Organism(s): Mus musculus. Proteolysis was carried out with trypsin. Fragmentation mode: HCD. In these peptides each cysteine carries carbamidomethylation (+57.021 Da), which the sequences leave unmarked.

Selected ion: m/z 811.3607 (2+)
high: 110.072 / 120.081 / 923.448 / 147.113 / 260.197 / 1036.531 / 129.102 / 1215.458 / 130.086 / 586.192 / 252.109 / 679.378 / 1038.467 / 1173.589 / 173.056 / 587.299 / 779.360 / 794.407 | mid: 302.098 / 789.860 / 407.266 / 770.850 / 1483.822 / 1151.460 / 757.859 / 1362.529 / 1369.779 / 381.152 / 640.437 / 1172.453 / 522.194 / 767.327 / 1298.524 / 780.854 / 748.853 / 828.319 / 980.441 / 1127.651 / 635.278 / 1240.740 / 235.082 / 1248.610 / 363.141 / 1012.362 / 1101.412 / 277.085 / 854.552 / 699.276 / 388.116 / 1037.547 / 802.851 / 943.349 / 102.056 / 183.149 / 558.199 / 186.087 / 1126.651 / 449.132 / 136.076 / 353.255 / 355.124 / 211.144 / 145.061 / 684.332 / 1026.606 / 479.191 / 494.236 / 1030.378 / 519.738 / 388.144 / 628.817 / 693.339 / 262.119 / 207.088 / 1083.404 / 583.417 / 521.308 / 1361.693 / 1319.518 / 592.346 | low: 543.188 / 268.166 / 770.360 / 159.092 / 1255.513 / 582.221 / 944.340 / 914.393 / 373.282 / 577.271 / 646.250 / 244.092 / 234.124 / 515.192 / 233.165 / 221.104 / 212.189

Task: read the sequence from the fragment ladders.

For precursor m/z 811.3607 and charge 2+: neutral mass 1620.707 Da.

Take water plus a proton (19.018) as the start and read the y series from the C-terminus:
y1 147.113: +128.095 = K
y2 260.197: +113.084 = L/I
y3 407.266: +147.069 = F
y4 521.308: +114.042 = N
y5 592.346: +71.038 = A
y6 679.378: +87.032 = S
y7 794.407: +115.029 = D
y8 923.448: +129.041 = E
y9 1036.531: +113.083 = L/I
y10 1173.589: +137.058 = H
Going from the last y ion to the whole peptide (MH+): 448.13 = a gap of unknown composition

Series: b; read from: N-terminus; start: a proton (1.007):
b ion 173.056: +172.049 = a gap that could be D + G
b ion 302.098: +129.042 = E
b ion 449.132: +147.034 = M(+15.99)
b ion 586.192: +137.060 = H
b ion 699.276: +113.084 = L/I
b ion 828.319: +129.043 = E
b ion 943.349: +115.030 = D
b ion 1030.378: +87.029 = S
b ion 1101.412: +71.034 = A
b ion 1215.458: +114.046 = N
b ion 1362.529: +147.071 = F
(MH+ - H2O) less the final b ion: 241.17 = a gap that could be K + L/I

What the steps support is [172.049]EM(+15.99)HLEDSANFLK; they leave the rest open. L = Leu or Ile.

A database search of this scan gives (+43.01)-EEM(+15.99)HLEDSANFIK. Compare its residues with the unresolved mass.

- (+43.01)-E: calculated 172.048, observed 172.049
Peptide mass: 1620.709 Da (calculated).

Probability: 85%
Identified fragments:
* 102.056 = E immonium
* 110.072 = H immonium
* 120.081 = F immonium
* 129.102 = y1-H2O
* 130.086 = y1-NH3
* 145.061 = a1
* 147.113 = y1
* 173.056 = b1
* 186.087 = internal AN
* 234.124 = internal NF-CO
* 260.197 = y2
* 262.119 = internal NF
* 277.085 = internal EM(+15.99)
* 302.098 = b2
* 388.144 = internal DSAN
* 407.266 = y3
* 449.132 = b3
* 521.308 = y4
* 522.194 = b4-CH4SO
* 558.199 = a4
* 586.192 = b4
* 587.299 = y10++
* 592.346 = y5
* 635.278 = b5-CH4SO
* 679.378 = y6
* 699.276 = b5
* 779.360 = precursor-CH4SO++
* 794.407 = y7
* 802.851 = precursor-NH3++
* 828.319 = b6
* 923.448 = y8
* 943.349 = b7
* 1012.362 = b8-H2O
* 1030.378 = b8
* 1036.531 = y9
* 1083.404 = b9-H2O
* 1101.412 = b9
* 1151.460 = b10-CH4SO
* 1173.589 = y10
* 1215.458 = b10
* 1298.524 = b11-CH4SO
* 1362.529 = b11